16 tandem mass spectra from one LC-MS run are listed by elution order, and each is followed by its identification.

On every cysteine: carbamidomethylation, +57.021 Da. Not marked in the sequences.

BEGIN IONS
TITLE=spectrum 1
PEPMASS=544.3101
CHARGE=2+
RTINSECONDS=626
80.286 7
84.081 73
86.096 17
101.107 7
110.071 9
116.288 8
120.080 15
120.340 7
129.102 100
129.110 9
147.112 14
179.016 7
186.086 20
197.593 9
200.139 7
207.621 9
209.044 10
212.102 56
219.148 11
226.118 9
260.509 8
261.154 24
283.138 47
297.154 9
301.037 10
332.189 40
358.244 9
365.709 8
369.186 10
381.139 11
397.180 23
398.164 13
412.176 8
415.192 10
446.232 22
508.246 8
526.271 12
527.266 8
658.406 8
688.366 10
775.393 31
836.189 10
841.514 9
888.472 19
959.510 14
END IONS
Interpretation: KAISQTNIGR
How sure: fairly high, 90%
Competing matches: nothing close
Modifications: none
Marked peaks: 688.366 y_6, 775.393 y_7, 888.472 y_8, 959.510 y_9, 200.139 b_2, 101.107 a_1, 84.081 imm(K-NH3), 86.096 imm(L/I), 129.110 imm(R)

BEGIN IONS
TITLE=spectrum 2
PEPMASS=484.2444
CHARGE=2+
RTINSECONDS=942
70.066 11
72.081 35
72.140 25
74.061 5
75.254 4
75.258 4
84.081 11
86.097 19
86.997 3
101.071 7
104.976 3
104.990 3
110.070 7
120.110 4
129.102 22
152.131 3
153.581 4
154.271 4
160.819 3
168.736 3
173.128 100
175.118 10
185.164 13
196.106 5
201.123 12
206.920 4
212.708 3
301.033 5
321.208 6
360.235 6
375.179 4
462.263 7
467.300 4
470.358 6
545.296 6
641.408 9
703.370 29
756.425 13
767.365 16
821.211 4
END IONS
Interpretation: TVGTM[Oxidation]LSSR
How sure: fairly high, 90%
Competing matches: nothing close
Modifications: oxidation on M5
Marked peaks: 175.118 y_1, 462.263 y_4, 767.365 y_7, 201.123 b_2, 703.370 y_7-CH4SO, 375.179 y_7-H2O++, 74.061 a_1, 173.128 a_2, 72.081 imm(V), 86.097 imm(L/I)

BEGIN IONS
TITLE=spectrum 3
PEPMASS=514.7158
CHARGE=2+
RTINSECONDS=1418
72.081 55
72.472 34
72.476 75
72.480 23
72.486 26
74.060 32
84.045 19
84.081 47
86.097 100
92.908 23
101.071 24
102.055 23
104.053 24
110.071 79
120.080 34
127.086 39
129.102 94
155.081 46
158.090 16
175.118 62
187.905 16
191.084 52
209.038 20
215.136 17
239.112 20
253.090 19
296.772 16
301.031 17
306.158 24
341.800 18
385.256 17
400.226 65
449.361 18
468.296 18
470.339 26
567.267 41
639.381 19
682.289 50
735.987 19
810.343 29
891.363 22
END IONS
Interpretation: M[Oxidation]AQDFNMR
How sure: high, 99%
Competing matches: nothing close
Modifications: oxidation on M1
Marked peaks: 175.118 y_1, 306.158 y_2, 567.267 y_4, 682.289 y_5, 810.343 y_6, 158.090 y_1-NH3, 155.081 b_2-CH4SO, 191.084 a_2, 84.045 imm(Q-NH3), 101.071 imm(Q), 104.053 imm(M), 120.080 imm(F)

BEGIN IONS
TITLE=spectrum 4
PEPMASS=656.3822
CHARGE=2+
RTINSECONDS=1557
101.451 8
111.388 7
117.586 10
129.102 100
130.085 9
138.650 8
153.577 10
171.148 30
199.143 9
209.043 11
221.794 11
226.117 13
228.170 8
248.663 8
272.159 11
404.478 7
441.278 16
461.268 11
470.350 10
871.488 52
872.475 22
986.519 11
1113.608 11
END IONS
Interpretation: VVKNPAEIGSAVK
How sure: fairly high, 90%
Competing matches: nothing close
Modifications: none
Marked peaks: 461.268 y_5, 871.488 y_9, 1113.608 y_11, 199.143 b_2, 441.278 b_4, 129.102 y_1-H2O, 130.085 y_1-NH3, 228.170 y_2-H2O, 171.148 a_2

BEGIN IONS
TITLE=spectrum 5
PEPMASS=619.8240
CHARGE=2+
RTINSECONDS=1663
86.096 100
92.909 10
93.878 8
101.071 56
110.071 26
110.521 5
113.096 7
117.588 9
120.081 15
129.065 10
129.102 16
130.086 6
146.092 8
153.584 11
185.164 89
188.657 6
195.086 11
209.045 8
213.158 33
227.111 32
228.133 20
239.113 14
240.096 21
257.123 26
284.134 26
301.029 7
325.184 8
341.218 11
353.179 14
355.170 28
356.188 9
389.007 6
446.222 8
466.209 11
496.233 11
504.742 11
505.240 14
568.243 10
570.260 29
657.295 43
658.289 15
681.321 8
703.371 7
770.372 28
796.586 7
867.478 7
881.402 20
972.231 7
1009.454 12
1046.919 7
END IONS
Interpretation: IVQQLSSQAGHA
How sure: high, 99%
Competing matches: nothing close
Modifications: none
Marked peaks: 227.111 y_2, 284.134 y_3, 355.170 y_4, 570.260 y_6, 657.295 y_7, 770.372 y_8, 213.158 b_2, 341.218 b_3, 466.209 y_5-NH3, 881.402 y_9-NH3, 1009.454 y_10-NH3, 504.742 y_10-H2O++, 505.240 y_10-NH3++, 185.164 a_2, 129.065 AG internal, 195.086 GH internal, 228.133 VQ internal, 257.123 QQ internal, 356.188 VQQ internal, 86.096 imm(L/I), 101.071 imm(Q), 110.071 imm(H)

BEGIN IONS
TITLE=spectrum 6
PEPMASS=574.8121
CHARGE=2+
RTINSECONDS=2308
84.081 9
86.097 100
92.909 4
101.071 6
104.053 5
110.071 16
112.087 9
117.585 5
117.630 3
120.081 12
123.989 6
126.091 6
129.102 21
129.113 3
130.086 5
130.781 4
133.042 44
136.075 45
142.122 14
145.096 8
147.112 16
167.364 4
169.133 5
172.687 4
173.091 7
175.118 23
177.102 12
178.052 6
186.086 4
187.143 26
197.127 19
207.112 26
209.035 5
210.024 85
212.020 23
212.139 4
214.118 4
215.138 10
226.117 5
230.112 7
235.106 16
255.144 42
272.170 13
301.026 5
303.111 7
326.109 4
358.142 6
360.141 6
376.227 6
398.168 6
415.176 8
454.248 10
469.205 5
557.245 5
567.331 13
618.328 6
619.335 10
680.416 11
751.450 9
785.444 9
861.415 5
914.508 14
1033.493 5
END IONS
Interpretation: AYYAILHAAR
How sure: high, 99%
Competing matches: nothing close
Modifications: none
Marked peaks: 175.118 y_1, 454.248 y_4, 567.331 y_5, 680.416 y_6, 751.450 y_7, 376.227 y_7++, 914.508 y_8, 235.106 b_2, 398.168 b_3, 469.205 b_4, 207.112 a_2, 86.097 imm(L/I), 110.071 imm(H), 112.087 imm(R-NH3), 129.113 imm(R), 136.075 imm(Y)

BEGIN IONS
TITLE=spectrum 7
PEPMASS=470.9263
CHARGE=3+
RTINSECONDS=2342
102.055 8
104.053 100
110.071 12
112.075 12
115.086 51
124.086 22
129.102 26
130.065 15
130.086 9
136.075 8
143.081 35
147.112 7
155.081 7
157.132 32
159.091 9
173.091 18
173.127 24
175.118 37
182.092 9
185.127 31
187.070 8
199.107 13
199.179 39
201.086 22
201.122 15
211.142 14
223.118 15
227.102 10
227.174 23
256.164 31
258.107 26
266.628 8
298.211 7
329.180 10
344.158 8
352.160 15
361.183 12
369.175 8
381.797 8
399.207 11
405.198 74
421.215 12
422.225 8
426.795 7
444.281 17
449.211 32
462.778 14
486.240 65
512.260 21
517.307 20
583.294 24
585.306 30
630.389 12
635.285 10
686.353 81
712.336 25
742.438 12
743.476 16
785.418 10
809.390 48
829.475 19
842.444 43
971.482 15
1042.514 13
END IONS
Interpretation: AALLAEGVTVSSHR
How sure: high, 99%
Competing matches: nothing close
Modifications: none
Marked peaks: 175.118 y_1, 399.207 y_3, 486.240 y_4, 585.306 y_5, 686.353 y_6, 785.418 y_7, 842.444 y_8, 971.482 y_9, 1042.514 y_10, 143.081 b_2, 256.164 b_3, 115.086 a_2, 258.107 AEG internal, 298.211 ALL internal, 102.055 imm(E), 110.071 imm(H)

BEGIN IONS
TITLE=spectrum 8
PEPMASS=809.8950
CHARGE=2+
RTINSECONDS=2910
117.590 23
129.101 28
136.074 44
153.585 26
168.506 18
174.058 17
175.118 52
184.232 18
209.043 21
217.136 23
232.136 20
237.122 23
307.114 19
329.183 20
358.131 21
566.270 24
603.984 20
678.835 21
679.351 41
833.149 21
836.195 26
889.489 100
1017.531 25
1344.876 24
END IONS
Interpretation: MLNNEQPIIYGNGR
How sure: fairly high, 90%
Competing matches: nothing close
Modifications: none
Marked peaks: 175.118 y_1, 232.136 y_2, 566.270 y_5, 679.351 y_6, 889.489 y_8, 1017.531 y_9, 678.835 y_12-H2O++, 217.136 a_2, 358.131 NNE internal, 136.074 imm(Y)

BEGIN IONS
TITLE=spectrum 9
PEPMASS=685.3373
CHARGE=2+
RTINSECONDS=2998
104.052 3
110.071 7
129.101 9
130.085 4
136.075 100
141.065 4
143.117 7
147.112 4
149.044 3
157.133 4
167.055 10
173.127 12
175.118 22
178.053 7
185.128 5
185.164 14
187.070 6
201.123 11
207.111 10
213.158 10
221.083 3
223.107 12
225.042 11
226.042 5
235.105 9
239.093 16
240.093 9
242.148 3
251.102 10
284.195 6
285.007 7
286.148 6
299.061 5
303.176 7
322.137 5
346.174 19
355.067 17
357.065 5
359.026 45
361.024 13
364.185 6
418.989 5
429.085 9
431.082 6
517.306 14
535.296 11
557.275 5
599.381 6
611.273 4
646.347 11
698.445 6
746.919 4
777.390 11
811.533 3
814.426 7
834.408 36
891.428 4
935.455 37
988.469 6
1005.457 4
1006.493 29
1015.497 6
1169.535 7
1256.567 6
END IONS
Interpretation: LSYATGMETIQR
How sure: high, 99%
Competing matches: nothing close
Modifications: none
Marked peaks: 175.118 y_1, 303.176 y_2, 517.306 y_4, 646.347 y_5, 777.390 y_6, 834.408 y_7, 935.455 y_8, 1006.493 y_9, 201.123 b_2, 364.185 b_3, 286.148 y_2-NH3, 346.174 b_3-H2O, 173.127 a_2, 207.111 YA-CO internal, 223.107 SY-CO internal, 235.105 YA internal, 242.148 IQ internal, 251.102 SY internal, 322.137 SYA internal, 104.052 imm(M), 136.075 imm(Y)

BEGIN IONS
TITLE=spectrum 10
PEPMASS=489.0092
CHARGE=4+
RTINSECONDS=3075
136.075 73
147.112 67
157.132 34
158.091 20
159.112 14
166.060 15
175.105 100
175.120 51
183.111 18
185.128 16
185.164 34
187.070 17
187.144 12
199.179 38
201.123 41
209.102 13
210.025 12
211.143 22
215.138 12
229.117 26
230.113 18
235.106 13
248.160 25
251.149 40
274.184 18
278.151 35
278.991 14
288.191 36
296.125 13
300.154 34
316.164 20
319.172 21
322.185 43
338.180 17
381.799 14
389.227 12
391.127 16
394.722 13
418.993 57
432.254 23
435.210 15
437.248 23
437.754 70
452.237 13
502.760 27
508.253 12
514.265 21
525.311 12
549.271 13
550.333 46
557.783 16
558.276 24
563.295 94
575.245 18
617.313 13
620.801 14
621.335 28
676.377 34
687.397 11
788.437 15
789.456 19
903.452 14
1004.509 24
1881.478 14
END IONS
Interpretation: IHAIEGVTQTDTHLVYR
How sure: high, 99%
Competing matches: nothing close
Modifications: none
Marked peaks: 175.120 y_1, 338.180 y_2, 437.248 y_3, 550.333 y_4, 687.397 y_5, 788.437 y_6, 394.722 y_6++, 903.452 y_7, 452.237 y_7++, 1004.509 y_8, 502.760 y_8++, 617.313 y_10++, 251.149 b_2, 322.185 b_3, 621.335 b_6, 158.091 y_1-NH3, 557.783 y_9-H2O++, 558.276 y_9-NH3++, 300.154 IEG internal, 136.075 imm(Y)

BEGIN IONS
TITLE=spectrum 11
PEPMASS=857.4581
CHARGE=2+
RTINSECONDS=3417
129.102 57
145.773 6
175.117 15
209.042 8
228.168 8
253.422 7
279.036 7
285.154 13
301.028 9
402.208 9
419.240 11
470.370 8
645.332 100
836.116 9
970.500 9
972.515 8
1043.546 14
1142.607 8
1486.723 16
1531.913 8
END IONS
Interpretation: VKAGDTVAVIDPEPFR
How sure: fairly high, 90%
Competing matches: nothing close
Modifications: none
Marked peaks: 175.117 y_1, 419.240 y_3, 645.332 y_5, 972.515 y_8, 1043.546 y_9, 1142.607 y_10, 1486.723 y_14, 228.168 b_2, 402.208 y_3-NH3

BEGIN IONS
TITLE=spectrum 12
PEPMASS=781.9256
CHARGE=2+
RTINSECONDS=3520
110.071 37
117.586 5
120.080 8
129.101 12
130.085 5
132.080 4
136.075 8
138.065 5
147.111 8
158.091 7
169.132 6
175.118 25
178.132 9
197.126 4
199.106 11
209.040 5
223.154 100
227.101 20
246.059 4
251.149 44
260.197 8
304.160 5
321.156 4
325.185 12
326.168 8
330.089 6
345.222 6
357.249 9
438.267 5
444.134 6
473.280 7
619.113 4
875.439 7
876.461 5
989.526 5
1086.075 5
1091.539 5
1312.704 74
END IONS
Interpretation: HIPVQIISLEEER
How sure: fairly high, 90%
Competing matches: nothing close
Modifications: none
Marked peaks: 175.118 y_1, 304.160 y_2, 875.439 y_7, 1312.704 y_11, 251.149 b_2, 158.091 y_1-NH3, 223.154 a_2, 169.132 PV-CO internal, 197.126 PV internal, 325.185 PVQ internal, 438.267 IPVQ internal, 110.071 imm(H)

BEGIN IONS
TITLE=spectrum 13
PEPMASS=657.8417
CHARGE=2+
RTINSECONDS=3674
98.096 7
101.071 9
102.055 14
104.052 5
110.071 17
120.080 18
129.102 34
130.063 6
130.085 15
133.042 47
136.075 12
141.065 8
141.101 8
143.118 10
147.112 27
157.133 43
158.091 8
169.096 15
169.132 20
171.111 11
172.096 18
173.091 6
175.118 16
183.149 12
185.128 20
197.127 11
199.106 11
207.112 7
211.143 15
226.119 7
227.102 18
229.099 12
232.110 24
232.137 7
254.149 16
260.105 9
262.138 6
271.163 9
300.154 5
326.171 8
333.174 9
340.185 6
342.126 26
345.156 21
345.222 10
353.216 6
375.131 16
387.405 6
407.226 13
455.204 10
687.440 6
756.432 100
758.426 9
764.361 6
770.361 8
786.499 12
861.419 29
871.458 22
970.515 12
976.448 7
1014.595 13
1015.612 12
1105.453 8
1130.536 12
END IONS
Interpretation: AICVDPQSVLGR
How sure: high, 99%
Competing matches: nothing close
Modifications: only the fixed ones
Marked peaks: 175.118 y_1, 232.137 y_2, 345.222 y_3, 756.432 y_7, 871.458 y_8, 185.128 b_2, 345.156 b_3, 158.091 y_1-NH3, 157.133 a_2, 375.131 CVD internal, 101.071 imm(Q), 133.042 imm(C(cam))
Probable second peptide in the scan: LPEDPWGNPYK [z=2] - 147.112 y_1, 211.143 b_2, 340.185 b_3, 407.226 y_3, 861.419 y_7, 976.448 y_8

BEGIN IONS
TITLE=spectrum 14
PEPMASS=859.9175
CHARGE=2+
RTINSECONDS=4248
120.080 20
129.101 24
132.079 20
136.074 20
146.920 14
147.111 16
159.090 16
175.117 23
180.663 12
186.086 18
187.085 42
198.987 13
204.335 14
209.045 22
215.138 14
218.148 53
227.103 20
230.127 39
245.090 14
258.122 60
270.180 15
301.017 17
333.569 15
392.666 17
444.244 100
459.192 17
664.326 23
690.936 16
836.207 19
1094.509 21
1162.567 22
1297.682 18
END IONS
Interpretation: AWIDAGIEQAGYPEAK
How sure: fairly high, 90%
Competing matches: nothing close
Modifications: none
Marked peaks: 147.111 y_1, 218.148 y_2, 444.244 y_4, 664.326 y_6, 1162.567 y_11, 258.122 b_2, 129.101 y_1-H2O, 1094.509 b_11-H2O, 230.127 a_2, 227.103 PE internal, 136.074 imm(Y), 159.090 imm(W)

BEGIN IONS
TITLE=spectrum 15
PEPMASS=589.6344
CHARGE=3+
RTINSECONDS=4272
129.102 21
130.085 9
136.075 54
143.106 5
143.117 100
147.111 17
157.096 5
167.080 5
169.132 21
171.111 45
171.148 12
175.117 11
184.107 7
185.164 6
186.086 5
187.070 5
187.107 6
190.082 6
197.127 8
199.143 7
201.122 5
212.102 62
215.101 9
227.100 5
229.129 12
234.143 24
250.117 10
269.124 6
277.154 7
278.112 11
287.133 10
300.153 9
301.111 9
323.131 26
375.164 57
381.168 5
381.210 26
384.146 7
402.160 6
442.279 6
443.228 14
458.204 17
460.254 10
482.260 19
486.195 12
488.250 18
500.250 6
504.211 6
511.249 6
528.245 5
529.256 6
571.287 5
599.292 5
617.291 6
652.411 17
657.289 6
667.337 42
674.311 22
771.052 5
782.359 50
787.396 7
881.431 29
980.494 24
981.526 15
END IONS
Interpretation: GLEPNYIVVDGQTFSK
How sure: high, 99%
Competing matches: nothing close
Modifications: none
Marked peaks: 147.111 y_1, 234.143 y_2, 381.210 y_3, 482.260 y_4, 667.337 y_6, 782.359 y_7, 881.431 y_8, 980.494 y_9, 171.111 b_2, 300.153 b_3, 511.249 b_5, 674.311 b_6, 787.396 b_7, 129.102 y_1-H2O, 130.085 y_1-NH3, 657.289 b_6-NH3, 143.117 a_2, 171.148 VV-CO internal, 184.107 PN-CO internal, 186.086 GQ internal, 187.107 VD-CO internal, 199.143 VV internal, 212.102 PN internal, 215.101 VD internal, 227.100 EP internal, 250.117 NY-CO internal, 269.124 GQT-H2O internal, 277.154 YI internal, 278.112 NY internal, 287.133 GQT internal, 301.111 DGQ internal, 375.164 PNY internal, 402.160 DGQT internal, 488.250 PNYI internal, 136.075 imm(Y)

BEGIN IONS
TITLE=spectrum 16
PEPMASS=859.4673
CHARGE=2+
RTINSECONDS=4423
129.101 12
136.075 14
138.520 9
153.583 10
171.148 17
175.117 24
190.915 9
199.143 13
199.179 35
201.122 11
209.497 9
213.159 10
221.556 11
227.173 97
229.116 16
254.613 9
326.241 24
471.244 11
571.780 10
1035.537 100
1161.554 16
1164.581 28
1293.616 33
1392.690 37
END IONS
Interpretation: ILVVEEPSTLYAVER
How sure: fairly high, 90%
Competing matches: nothing close
Modifications: none
Marked peaks: 175.117 y_1, 1035.537 y_9, 1164.581 y_10, 1293.616 y_11, 1392.690 y_12, 227.173 b_2, 326.241 b_3, 199.179 a_2, 171.148 VV-CO internal, 199.143 VV internal, 201.122 VE-CO internal, 213.159 LV internal, 229.116 VE internal, 136.075 imm(Y)

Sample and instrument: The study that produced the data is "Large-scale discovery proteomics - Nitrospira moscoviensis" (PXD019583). The sample under study is from Nitrospira moscoviensis. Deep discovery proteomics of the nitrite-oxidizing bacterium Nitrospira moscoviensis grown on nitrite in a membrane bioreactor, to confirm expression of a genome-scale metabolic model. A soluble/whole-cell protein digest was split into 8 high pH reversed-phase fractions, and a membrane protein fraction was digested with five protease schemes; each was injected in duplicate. Proteolytic enzyme: trypsin. Run on Q Exactive.